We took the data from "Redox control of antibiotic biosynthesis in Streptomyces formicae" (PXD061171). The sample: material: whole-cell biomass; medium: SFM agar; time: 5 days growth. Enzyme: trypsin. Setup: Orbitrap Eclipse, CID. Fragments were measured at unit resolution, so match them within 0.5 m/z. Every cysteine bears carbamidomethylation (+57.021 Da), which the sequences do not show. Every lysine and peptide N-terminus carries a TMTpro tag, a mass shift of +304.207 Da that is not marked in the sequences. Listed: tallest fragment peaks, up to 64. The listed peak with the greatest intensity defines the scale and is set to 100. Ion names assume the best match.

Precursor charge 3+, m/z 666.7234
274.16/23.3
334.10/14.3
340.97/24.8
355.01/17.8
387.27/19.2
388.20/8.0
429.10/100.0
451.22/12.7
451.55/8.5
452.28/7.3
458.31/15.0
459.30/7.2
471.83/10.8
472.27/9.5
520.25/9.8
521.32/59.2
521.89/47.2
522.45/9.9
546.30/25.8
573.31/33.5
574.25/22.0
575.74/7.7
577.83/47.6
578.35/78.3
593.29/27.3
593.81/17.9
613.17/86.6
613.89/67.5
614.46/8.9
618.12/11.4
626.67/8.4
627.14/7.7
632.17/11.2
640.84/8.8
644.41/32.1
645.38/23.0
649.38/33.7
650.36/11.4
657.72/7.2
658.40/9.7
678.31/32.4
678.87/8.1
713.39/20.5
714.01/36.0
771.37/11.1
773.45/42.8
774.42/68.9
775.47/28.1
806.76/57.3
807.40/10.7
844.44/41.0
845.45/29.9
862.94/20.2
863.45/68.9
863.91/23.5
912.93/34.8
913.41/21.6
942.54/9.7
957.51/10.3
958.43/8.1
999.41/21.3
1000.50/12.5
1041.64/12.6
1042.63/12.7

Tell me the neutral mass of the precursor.
Evaluating 3 × (m/z − 1.00728) gives 1997.148 Da.

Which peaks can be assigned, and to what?
274.16 -> y(2), 387.27 -> y(3), 458.31 -> y(4), 573.31 -> y(5), 644.41 -> y(6), 773.45 -> y(7), 844.44 -> y(8), 957.51 -> y(9), 774.42 -> b(5), 942.54 -> b(7), 1041.64 -> b(8), 521.32 -> b(8) 2+, 578.35 -> b(9) 2+, 678.31 -> b(11) 2+, 713.39 -> b(12) 2+, 771.37 -> b(13) 2+, 806.76 -> b(14) 2+, 863.45 -> b(15) 2+, 912.93 -> b(16) 2+, 613.17 -> y(12) 2+ or b(10) 2+, 775.47 -> b(5) 13C

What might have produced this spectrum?
  IGEGLPAVLAEADAIVR - 0.99

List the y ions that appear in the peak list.
y2, y3, y4, y5, y6, y7, y8 and y9.

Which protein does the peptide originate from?
Methylthioribose-1-phosphate isomerase (mtnA, A0A291Q4R3), residues 113 to 129.

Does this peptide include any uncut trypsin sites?
None present.